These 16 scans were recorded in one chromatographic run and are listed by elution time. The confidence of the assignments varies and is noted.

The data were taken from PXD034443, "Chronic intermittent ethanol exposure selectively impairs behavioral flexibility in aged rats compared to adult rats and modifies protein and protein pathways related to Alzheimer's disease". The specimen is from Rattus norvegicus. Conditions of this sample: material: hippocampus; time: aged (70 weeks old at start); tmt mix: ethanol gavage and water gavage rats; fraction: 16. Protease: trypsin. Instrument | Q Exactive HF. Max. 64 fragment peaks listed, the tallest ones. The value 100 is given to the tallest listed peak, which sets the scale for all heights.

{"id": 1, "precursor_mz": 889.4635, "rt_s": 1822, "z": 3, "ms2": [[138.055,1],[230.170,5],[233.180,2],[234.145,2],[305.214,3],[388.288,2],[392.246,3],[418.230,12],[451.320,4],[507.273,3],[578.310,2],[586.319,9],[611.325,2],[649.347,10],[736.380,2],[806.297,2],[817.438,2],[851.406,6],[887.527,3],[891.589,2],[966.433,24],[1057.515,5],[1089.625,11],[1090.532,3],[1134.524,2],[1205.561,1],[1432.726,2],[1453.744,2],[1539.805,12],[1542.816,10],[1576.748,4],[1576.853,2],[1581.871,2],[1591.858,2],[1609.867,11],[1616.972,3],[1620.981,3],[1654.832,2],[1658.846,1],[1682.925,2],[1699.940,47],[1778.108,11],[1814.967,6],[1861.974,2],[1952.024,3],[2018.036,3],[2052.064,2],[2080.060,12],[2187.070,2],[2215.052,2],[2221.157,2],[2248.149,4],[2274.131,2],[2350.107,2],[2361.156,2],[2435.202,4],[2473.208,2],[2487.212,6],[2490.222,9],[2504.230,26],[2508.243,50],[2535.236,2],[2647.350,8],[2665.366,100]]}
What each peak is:
305.214  cleaved tag
392.246  b1
451.320  y1
611.325  int PAASQR
736.380  b4
851.406  b5
966.433  b6
1089.625  y8
1134.524  b8
1205.561  b9
1576.748  b12
1682.925  y14-NH3
1699.940  y14
1814.967  y15
2187.070  a19
2215.052  b19
2274.131  y19
2665.366  precursor
Leading candidate: [TMTpro]-SSQEDDPAASQRPPSNSGVK[TMTpro] with an M+1 precursor
Confidence in the match: 0.90
Not ruled out: none
Modifications: a TMTpro tag on the N-terminus and a TMTpro tag on K20
Formula: C98[13C]14H183N29[15N]4O41

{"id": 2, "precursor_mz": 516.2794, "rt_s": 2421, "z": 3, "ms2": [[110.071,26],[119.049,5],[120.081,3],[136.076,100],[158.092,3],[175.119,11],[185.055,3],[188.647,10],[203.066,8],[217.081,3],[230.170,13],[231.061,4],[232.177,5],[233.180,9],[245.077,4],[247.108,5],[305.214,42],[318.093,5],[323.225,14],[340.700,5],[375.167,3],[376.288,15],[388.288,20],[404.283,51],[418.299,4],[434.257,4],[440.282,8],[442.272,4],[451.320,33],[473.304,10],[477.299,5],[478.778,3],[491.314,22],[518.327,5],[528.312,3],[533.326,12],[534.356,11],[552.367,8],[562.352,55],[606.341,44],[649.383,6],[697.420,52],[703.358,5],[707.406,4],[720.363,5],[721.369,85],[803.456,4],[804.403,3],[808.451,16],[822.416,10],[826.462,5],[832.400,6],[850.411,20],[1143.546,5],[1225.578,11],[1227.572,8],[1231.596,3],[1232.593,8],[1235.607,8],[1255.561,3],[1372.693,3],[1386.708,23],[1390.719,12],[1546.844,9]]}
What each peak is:
136.076  Y immonium
185.055  int SD-H2O
203.066  int SD
217.081  int DE-CO
231.061  int DD
245.077  int DE
247.108  int YT[Dehydrated]
305.214  cleaved tag
318.093  int SDD
340.700  y3-NH3++
376.288  a1
404.283  b1
451.320  y1
473.304  b2-H2O
491.314  b2
534.356  y2
606.341  b3
697.420  y3
703.358  b4-H2O
721.369  b4
808.451  y4-H2O
822.416  a5
826.462  y4
832.400  b5-H2O
850.411  b5
1143.546  y7
Leading candidate: [TMTpro]-VSDDEYT[Dehydrated]K[TMTpro]
Confidence in the match: 0.70
Not ruled out: none

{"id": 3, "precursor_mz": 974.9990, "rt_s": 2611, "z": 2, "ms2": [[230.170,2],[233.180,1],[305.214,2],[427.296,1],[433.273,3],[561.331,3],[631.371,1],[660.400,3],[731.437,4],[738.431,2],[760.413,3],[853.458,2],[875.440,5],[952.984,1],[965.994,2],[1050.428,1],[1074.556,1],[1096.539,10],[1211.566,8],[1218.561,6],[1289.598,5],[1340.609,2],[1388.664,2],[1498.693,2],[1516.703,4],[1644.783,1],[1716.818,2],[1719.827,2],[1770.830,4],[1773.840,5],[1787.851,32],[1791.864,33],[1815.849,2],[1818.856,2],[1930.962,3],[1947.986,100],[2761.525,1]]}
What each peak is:
305.214  cleaved tag
433.273  b1
561.331  b2
660.400  b3
731.437  b4
738.431  y4
853.458  y5
965.994  precursor-H2O++
1096.539  b7
1211.566  b8
1218.561  y8
1289.598  y9
1340.609  b9
1388.664  y10
Leading candidate: [TMTpro]-QQVAPMDDETGK[TMTpro] and a sodium ion in place of a proton (+21.982 Da), position not fixed by the fragments
Confidence in the match: 0.90
Not ruled out: none

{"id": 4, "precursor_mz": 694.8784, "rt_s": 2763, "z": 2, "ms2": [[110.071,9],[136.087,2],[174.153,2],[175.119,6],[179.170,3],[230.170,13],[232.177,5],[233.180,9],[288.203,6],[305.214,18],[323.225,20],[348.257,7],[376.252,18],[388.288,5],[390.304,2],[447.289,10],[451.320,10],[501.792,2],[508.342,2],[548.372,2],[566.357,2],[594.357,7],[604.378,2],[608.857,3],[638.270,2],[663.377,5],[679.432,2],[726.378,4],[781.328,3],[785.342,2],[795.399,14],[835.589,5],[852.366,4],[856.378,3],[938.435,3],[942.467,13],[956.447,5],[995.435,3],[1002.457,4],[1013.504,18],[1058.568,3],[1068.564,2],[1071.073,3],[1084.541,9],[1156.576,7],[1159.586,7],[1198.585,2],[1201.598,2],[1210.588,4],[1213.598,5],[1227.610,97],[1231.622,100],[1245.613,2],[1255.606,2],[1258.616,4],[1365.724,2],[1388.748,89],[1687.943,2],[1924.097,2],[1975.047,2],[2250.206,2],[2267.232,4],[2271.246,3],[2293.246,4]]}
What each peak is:
305.214  cleaved tag
348.257  a1
376.252  b1
447.289  b2
451.320  y1
594.357  b3
663.377  b4
726.378  y3
795.399  y4
938.435  b6
942.467  y5
1013.504  y6
1388.748  precursor
Leading candidate: [TMTpro]-AAFS[Dehydrated]C[Carbamidomethyl]DK[TMTpro]
Confidence in the match: 0.90
Not ruled out: none
Modifications: a TMTpro tag on the N-terminus, dehydration on S4, carbamidomethylation on C5 and a TMTpro tag on K7
Formula: C49[13C]14H99N11[15N]4O17S

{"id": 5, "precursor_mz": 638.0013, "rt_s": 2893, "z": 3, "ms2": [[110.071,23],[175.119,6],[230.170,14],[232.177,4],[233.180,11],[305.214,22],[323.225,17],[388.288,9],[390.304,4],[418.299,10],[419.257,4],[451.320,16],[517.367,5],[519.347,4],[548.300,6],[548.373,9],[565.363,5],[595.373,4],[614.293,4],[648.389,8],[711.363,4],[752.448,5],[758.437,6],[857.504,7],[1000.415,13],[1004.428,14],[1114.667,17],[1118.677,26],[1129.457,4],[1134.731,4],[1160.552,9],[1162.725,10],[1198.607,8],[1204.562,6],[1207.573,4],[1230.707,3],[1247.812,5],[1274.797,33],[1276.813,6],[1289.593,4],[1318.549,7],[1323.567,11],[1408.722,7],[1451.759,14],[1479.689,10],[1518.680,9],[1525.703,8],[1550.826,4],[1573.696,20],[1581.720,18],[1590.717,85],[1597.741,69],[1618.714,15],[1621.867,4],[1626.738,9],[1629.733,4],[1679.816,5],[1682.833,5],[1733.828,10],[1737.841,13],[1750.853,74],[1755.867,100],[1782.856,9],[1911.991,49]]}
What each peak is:
305.214  cleaved tag
419.257  b1
451.320  y1
548.300  b2
711.363  b3
752.448  y4
1160.552  b7
1289.593  b8
1911.991  precursor
Leading candidate: [TMTpro]-NEYLQADEATK[TMTpro] with a sodium ion in place of a proton (+21.982 Da) (unlocalised)
Confidence in the match: 0.40
Not ruled out: none

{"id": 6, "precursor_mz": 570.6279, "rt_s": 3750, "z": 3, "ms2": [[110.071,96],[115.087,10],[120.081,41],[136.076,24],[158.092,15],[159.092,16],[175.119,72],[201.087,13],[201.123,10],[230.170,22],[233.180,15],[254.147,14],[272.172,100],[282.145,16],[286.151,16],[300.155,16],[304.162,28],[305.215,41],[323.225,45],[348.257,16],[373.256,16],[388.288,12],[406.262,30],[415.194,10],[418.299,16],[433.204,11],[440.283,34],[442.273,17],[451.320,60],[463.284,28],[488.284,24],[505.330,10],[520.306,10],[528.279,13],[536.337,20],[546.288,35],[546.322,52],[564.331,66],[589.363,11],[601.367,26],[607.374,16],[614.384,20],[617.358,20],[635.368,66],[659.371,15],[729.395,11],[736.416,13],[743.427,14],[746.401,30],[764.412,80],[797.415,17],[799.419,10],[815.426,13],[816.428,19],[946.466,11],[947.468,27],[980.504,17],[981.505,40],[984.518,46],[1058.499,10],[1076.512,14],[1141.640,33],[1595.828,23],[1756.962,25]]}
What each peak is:
158.092  y1-NH3
175.119  y1
286.151  y2-H2O
304.162  y2
305.215  cleaved tag
406.262  b1
415.194  y3-H2O
433.204  y3
463.284  b2
528.279  y4-H2O
536.337  a3
546.288  y4
546.322  b3-H2O
564.331  b3
607.374  a4
617.358  b4-H2O
635.368  b4
659.371  y5
736.416  a5
746.401  y6
764.412  b5
797.415  y7-H2O
815.426  y7
946.466  y8
Leading candidate: [TMTpro]-TGTAEMS[Dehydrated]SILEER
Confidence in the match: 0.80
Not ruled out: [TMTpro]-TGTAEMSS[Dehydrated]ILEER, 0.10
The site of the modification is ambiguous.

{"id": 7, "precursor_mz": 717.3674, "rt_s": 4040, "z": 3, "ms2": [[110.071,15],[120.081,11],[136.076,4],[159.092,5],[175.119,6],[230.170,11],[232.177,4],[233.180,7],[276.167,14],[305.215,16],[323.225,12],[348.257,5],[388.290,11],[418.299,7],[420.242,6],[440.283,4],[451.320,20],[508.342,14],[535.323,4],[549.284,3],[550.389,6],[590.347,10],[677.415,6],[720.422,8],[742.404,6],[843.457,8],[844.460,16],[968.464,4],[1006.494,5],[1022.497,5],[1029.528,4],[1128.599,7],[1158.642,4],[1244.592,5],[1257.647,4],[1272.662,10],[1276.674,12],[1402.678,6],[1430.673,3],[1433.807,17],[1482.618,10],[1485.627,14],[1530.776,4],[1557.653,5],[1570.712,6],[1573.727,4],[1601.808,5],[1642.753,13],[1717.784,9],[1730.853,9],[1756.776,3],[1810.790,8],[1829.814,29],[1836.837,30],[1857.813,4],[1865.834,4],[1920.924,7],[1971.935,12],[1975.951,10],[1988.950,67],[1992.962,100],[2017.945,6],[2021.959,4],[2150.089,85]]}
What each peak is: -
Leading candidate: no reliable match

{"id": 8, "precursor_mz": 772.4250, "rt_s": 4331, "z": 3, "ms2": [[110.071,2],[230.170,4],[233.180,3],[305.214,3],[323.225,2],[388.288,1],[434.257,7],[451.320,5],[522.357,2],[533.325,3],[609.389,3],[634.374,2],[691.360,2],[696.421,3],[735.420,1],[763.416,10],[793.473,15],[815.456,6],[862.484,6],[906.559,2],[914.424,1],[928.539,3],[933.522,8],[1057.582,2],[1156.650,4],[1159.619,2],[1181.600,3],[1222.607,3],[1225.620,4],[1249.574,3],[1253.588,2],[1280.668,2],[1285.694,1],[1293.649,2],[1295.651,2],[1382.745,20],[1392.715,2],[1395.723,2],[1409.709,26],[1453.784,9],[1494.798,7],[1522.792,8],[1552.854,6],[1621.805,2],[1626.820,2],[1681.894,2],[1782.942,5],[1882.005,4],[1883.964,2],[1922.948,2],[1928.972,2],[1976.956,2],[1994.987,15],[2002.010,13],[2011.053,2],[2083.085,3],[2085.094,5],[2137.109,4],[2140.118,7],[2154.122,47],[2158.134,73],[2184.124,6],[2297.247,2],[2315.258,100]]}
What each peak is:
305.214  cleaved tag
434.257  b1
451.320  y1
522.357  y2
533.325  b2
609.389  y3
634.374  b3
696.421  y4
735.420  a4
763.416  b4
793.473  y5
862.484  b5
906.559  y6
933.522  b6
1057.582  y7
1156.650  y8
1159.619  b8
1285.694  y9
1382.745  y10
1409.709  b10
1453.784  y11
1494.798  a11
1522.792  b11
1552.854  y12
1681.894  y13
1782.942  y14
1882.005  y15
2315.258  precursor
Leading candidate: [TMTpro]-EVTEVAPEVEIPSSAK[TMTpro] and a sodium ion in place of a proton (+21.982 Da), position not fixed by the fragments
Confidence in the match: 0.90
Not ruled out: none

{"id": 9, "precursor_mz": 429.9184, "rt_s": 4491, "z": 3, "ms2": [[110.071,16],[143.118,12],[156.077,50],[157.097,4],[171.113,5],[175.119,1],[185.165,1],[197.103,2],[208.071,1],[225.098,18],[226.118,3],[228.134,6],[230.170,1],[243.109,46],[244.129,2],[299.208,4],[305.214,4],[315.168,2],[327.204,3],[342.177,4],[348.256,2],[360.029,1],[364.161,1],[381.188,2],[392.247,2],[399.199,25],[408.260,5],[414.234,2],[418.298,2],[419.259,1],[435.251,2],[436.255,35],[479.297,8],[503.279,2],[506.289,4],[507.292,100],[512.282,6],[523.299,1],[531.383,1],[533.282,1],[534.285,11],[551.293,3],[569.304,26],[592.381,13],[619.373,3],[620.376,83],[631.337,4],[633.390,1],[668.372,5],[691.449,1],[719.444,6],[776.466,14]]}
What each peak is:
110.071  H immonium
143.118  int GL-CO
156.077  y1
157.097  int VG
171.113  int GL
225.098  y2-H2O
226.118  int GVS-H2O
228.134  int GLG
243.109  y2
244.129  int GVS
305.214  cleaved tag
327.204  int VGLG
342.177  y3
381.188  y4-H2O
399.199  y4
408.260  a1
436.255  b1
479.297  a2
507.292  b2
512.282  y5
551.293  y6-H2O
569.304  y6
592.381  a3
620.376  b3
668.372  y7
691.449  a4
719.444  b4
776.466  b5
Leading candidate: [TMTpro]-MALVGLGVSH
Confidence in the match: 0.99
Not ruled out: none
Modifications: a TMTpro tag on the N-terminus
Formula: C51[13C]7H99N13[15N]2O15S

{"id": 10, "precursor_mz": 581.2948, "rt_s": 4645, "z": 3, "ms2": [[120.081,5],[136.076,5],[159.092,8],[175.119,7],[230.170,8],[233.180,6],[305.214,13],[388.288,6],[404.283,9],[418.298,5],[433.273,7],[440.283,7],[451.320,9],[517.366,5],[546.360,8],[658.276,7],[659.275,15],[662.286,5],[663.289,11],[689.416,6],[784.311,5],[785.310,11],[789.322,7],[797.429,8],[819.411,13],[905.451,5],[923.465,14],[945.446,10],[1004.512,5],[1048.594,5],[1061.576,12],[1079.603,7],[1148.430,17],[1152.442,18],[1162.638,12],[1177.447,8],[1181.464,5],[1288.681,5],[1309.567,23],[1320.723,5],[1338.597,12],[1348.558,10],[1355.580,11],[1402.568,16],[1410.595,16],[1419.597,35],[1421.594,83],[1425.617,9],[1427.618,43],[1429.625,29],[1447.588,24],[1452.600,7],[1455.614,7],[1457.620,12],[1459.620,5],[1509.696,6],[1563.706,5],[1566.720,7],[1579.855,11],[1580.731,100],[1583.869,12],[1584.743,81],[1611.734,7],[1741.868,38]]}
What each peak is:
159.092  W immonium
305.214  cleaved tag
404.283  b1
451.320  y1
517.366  b2
797.429  y3
945.446  b5
1338.597  y7
1741.868  precursor
Leading candidate: [TMTpro]-VLC[Carbamidomethyl]MDWC[Carbamidomethyl]K[TMTpro] with a sodium ion in place of a proton (+21.982 Da); the site is not settled
Confidence in the match: 0.25
Not ruled out: none

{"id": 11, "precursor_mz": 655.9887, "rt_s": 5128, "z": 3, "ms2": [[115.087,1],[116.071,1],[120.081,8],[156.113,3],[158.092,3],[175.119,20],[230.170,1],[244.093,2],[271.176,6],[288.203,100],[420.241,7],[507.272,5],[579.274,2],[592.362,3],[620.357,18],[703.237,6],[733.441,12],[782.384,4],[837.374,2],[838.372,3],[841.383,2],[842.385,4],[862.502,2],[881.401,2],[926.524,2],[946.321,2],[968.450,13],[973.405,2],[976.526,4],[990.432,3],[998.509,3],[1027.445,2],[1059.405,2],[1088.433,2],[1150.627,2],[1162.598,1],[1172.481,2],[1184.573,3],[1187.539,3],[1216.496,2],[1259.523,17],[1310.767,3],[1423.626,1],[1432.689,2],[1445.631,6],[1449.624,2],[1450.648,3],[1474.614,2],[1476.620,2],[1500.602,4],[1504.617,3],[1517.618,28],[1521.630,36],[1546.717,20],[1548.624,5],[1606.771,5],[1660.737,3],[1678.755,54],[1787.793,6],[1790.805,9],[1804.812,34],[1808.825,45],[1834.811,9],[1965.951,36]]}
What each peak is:
120.081  F immonium
158.092  y1-NH3
175.119  y1
244.093  int QD
271.176  y2-NH3
288.203  y2
420.241  b1
507.272  b2
592.362  a3
620.357  b3
733.441  b4
782.384  y6
973.405  y8-NH3
976.526  b6
990.432  y8
1088.433  y9-NH3
1184.573  b8
1216.496  y10-NH3
1432.689  b10
1546.717  y13
1660.737  b12-H2O
1678.755  b12
1965.951  precursor
Leading candidate: [TMTpro]-DSLLQDGEFTMDLR + a sodium ion in place of a proton (+21.982 Da) (site open)
Confidence in the match: 0.90
Not ruled out: none

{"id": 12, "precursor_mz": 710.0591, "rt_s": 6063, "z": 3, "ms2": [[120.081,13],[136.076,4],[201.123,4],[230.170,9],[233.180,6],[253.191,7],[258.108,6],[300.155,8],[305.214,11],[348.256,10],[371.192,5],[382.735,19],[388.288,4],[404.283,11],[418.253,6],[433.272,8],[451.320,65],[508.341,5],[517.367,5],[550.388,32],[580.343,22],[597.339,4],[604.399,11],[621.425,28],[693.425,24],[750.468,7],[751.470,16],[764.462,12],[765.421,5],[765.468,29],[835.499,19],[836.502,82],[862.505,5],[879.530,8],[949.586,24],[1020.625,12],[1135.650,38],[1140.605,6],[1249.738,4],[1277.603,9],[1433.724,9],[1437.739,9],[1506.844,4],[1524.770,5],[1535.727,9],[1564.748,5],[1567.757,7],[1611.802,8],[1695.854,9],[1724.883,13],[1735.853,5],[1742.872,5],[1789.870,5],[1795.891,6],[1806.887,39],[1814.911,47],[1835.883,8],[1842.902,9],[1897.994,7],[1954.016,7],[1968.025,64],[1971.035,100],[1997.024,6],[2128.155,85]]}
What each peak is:
120.081  F immonium
305.214  cleaved tag
404.283  b1
451.320  y1
517.367  b2
604.399  b3
1140.605  y6
1433.724  b10
1437.739  y9
1524.770  y10
1611.802  y11
1724.883  y12
2128.155  precursor
Leading candidate: [TMTpro]-VLSSPAEFFELMK[TMTpro], carrying a sodium ion in place of a proton (+21.982 Da) at an undetermined site
Confidence in the match: 0.90
Not ruled out: none

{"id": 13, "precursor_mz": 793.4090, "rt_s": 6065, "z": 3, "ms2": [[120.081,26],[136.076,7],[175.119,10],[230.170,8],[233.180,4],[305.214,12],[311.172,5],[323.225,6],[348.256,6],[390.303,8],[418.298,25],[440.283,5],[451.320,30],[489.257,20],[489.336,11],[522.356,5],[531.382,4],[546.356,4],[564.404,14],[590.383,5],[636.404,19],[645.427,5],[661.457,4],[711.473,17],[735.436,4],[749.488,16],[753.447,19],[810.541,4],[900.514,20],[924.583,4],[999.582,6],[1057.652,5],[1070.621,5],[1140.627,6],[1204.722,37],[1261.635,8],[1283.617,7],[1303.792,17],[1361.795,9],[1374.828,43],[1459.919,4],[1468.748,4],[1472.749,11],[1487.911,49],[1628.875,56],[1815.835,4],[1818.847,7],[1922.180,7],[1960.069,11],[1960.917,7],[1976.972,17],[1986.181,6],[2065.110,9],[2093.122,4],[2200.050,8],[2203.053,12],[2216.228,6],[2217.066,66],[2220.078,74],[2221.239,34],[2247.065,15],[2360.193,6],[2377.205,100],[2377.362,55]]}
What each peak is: -
Leading candidate: not identified

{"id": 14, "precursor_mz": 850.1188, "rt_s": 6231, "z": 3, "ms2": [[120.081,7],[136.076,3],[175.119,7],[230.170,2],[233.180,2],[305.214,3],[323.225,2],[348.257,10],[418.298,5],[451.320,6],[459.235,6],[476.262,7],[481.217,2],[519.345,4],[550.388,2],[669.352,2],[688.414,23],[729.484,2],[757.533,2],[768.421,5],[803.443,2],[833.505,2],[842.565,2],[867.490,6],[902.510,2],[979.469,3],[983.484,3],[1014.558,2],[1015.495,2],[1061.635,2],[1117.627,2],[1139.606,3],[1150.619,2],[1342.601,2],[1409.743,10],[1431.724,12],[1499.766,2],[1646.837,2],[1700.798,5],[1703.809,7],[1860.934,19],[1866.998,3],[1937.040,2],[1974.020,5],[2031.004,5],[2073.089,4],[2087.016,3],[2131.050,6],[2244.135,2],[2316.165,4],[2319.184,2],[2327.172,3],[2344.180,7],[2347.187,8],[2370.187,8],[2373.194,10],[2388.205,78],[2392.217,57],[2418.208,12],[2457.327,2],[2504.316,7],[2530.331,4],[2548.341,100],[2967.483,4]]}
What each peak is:
120.081  F immonium
175.119  y1
305.214  cleaved tag
418.298  b1
459.235  y4-NH3
476.262  y4
519.345  b2
688.414  y6
729.484  b4
803.443  y7
842.565  b5
902.510  y8
1015.495  y18++
1139.606  b7
1150.619  y10
1409.743  y13
1499.766  b11
1646.837  b12
1860.934  b14
1974.020  b15
2073.089  b16
2131.050  y19
2548.341  precursor
Leading candidate: [TMTpro]-LTPILC[Carbamidomethyl]DGTTTFVDLVPGFR plus a sodium ion in place of a proton (+21.982 Da), site not determined
Confidence in the match: 0.90
Not ruled out: none

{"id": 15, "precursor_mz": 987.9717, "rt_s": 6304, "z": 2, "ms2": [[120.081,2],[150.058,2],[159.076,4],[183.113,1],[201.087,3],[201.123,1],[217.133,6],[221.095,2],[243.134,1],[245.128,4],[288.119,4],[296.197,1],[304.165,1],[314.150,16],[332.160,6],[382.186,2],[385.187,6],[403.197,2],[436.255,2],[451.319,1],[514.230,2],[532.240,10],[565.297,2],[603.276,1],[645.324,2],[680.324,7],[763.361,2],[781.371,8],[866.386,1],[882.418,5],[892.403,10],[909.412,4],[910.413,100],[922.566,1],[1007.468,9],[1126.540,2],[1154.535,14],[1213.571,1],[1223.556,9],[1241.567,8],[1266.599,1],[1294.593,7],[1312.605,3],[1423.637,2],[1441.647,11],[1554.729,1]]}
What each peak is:
120.081  F immonium
150.058  y1
159.076  int SA
183.113  int LS-H2O
201.087  int AE
201.123  int LS
217.133  int PF-CO
221.095  y2
243.134  int EL
245.128  int PF
288.119  int SAE
314.150  int PFS-H2O
332.160  int PFS
403.197  y4-H2O
436.255  b1
532.240  int PFSAE
565.297  b2
645.324  y6-H2O
680.324  b3
763.361  b4-H2O
781.371  b4
882.418  a5
892.403  b5-H2O
910.413  b5
1007.468  b6
1126.540  a7
1154.535  b7
1213.571  a8
1223.556  b8-H2O
1241.567  b8
1294.593  b9-H2O
1312.605  b9
1423.637  b10-H2O
1441.647  b10
1554.729  b11
Leading candidate: [TMTpro]-MEDTEPFSAELLSAM
Confidence in the match: 0.99
Not ruled out: none
Modifications: a TMTpro tag on the N-terminus
Formula: C79[13C]7H136N16[15N]2O30S2

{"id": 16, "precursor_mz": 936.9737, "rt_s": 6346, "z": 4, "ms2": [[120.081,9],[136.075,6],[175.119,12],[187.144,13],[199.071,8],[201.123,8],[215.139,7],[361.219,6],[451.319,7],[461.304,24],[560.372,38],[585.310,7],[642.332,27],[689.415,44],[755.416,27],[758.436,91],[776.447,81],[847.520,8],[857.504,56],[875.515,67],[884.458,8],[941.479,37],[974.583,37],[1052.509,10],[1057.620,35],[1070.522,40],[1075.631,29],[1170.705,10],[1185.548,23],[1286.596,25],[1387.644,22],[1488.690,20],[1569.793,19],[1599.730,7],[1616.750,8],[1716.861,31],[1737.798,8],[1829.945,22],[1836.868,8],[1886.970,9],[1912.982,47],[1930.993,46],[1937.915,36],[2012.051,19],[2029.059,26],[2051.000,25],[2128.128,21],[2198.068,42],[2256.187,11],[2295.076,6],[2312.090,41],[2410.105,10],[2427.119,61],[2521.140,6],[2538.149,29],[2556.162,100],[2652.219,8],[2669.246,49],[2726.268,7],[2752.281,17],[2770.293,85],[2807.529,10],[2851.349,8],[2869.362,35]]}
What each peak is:
120.081  F immonium
175.119  y1
187.144  int TI-CO
201.123  int VT
215.139  int TI
361.219  y3
461.304  b2
560.372  b3
585.310  y5
642.332  y6
689.415  b4
755.416  y7
758.436  b5-H2O
776.447  b5
847.520  a6
857.504  b6-H2O
875.515  b6
884.458  y8
941.479  y9
974.583  b7
1052.509  y10-H2O
1057.620  b8-H2O
1070.522  y10
1075.631  b8
1170.705  b9-H2O
1185.548  y11
1286.596  y12
1387.644  y13
1488.690  y14
1569.793  b12
1599.730  y15-NH3
1616.750  y15
1716.861  b13
1829.945  b14
1912.982  b15-H2O
1930.993  b15
2012.051  b16-H2O
2652.219  y24-H2O
Leading candidate: [TMTpro]-GVVESVVTIEDDFITVVQTTTDEGELGSHSVR plus a sodium ion in place of a proton (+21.982 Da), site not determined
Confidence in the match: 0.90
Not ruled out: none